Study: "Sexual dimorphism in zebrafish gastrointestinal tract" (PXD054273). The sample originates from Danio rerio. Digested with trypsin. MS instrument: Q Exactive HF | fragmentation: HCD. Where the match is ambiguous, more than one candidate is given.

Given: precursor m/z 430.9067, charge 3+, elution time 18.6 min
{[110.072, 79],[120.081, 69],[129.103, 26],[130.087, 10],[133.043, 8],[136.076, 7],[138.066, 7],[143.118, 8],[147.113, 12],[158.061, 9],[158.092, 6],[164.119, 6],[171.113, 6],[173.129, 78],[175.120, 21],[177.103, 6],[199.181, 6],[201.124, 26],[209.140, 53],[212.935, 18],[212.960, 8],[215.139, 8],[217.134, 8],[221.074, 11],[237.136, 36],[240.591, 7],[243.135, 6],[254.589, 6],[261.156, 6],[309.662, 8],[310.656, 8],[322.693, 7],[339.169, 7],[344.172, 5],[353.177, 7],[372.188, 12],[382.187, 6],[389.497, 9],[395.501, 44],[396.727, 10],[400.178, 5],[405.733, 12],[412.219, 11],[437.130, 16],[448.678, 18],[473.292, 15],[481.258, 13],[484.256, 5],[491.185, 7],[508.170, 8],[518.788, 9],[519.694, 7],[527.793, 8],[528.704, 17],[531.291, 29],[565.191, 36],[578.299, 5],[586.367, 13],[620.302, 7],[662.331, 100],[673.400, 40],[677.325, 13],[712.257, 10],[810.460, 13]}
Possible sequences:
1. HVPFHSLQAVR (secure)
PTMs: none
Formula: C59H91N19O14
Theoretical neutral mass: 1289.6993 Da
Error: -0.8 ppm
Intensity explained: 38%
Cleavages seen: 6 of 10
Specificity: one end was not made by the enzyme
Ions assigned: 110.072 = immonium H | 120.081 = immonium F | 158.092 = y1-17 | 175.120 = y1 | 209.140 = a2 | 237.136 = b2 | 309.662 = b5^2 | 344.172 = b6-18^2 | 353.177 = b6^2 | 382.187 = int. PFH | 396.727 = y7-18^2 | 405.733 = y7^2 | 473.292 = y4 | 481.258 = b4 | 518.788 = y9-18^2 | 527.793 = y9^2 | 586.367 = y5 | 673.400 = y6 | 810.460 = y7